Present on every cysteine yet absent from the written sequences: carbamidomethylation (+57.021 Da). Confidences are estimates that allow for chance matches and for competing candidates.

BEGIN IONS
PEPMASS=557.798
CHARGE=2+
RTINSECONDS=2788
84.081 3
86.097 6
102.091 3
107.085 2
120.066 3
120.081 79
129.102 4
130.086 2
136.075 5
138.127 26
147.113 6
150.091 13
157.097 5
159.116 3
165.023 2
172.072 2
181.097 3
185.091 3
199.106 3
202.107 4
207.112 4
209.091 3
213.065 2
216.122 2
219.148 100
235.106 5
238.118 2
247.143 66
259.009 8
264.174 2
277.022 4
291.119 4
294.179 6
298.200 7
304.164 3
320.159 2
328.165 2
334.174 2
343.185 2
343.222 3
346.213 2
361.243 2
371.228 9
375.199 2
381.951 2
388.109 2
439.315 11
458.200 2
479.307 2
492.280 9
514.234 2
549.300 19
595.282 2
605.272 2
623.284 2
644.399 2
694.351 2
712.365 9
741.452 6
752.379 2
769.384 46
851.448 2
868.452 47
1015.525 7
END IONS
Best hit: VFVGYGPTFK
Estimated probability: 0.99
Modified residues: none | Calculated mass: 1113.5859 Da | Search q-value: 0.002 | Protein: Autotaxin (Enpp2, Q9R1E6) | Protein's organism: Mus musculus | Neutral mass: 1113.581 Da | Order not fixed by the main ion series: P7-T8
What each peak is:
* 147.113 = y1+ +K
* 294.179 = y2+ +F
* 492.280 = y4+ +PT
* 549.300 = y5+ +G
* 712.365 = y6+ +Y
* 769.384 = y7+ +G
* 868.452 = y8+ +V
* 1015.525 = y9+ +F
* 247.143 = b2+ +VF
* 346.213 = b3+ +V
* 129.102 = y1-H2O+
* 130.086 = y1-NH3+
* 694.351 = y6-H2O+
* 219.148 = a2+
* 157.097 = internal-VG
* 181.097 = internal-PT-H2O
* 199.106 = internal-PT
* 304.164 = internal-FVG
* 320.159 = internal-VGY
* 84.081 = immonium K-NH3
* 120.081 = immonium F
* 136.075 = immonium Y

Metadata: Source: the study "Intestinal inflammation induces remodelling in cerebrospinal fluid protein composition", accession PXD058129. The sample was taken from Mus musculus. Experimental condition: material: cerebrospinal fluid; extract: ENRICH-iST bead enrichment. The digest was prepared with trypsin. MS instrument: Q Exactive.